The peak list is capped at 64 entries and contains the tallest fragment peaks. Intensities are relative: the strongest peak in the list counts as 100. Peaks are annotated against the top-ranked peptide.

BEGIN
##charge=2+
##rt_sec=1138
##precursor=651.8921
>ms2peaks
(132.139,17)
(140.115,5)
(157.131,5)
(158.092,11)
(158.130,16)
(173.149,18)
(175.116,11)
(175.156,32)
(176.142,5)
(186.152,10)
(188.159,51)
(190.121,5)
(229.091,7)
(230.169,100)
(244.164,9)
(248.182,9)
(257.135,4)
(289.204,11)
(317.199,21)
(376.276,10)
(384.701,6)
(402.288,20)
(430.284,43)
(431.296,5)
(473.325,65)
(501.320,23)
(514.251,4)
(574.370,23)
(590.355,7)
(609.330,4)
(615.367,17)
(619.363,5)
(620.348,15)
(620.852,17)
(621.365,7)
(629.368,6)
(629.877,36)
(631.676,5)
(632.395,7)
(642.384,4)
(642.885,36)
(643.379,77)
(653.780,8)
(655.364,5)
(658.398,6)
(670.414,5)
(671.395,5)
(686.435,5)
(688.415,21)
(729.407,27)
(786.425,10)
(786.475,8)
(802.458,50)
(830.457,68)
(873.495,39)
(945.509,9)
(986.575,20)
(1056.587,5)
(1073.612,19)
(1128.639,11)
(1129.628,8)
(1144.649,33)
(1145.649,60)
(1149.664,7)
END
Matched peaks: 376.28 -> y1 +K[TMT6plex]; 473.33 -> y2 +P; 574.37 -> y3 +T; 688.42 -> y4 +N; 802.46 -> y5 +N; 873.50 -> y6 +A; 986.58 -> y7 +I; 317.20 -> b1 +[TMT6plex]-S; 430.28 -> b2 +I; 501.32 -> b3 +A; 615.37 -> b4 +N; 729.41 -> b5 +N; 830.46 -> b6 +T; 670.41 -> y4-H2O; 671.40 -> y4-NH3; 289.20 -> a1; 402.29 -> a2; 642.89 -> precursor-H2O(2+); 643.38 -> precursor-NH3(2+); 229.09 -> int(NN); 230.17 -> intact tag
Best match: [TMT6plex]-SIANNTPK[TMT6plex], almost certain
PTMs: a TMT 6/10/11-plex tag on the N-terminus and a TMT 6/10/11-plex tag on K8 | Molecular formula: C51[13C]8H101N13[15N]2O17 | Monoisotopic mass: 1301.7709 Da | Mass error: -1.0 ppm | Matched intensity: 56% | Cleavages seen: 7 of 7 | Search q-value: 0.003 | Order not fixed by the main ion series: none

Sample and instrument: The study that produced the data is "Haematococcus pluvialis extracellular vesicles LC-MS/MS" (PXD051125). The digesting enzyme was trypsin.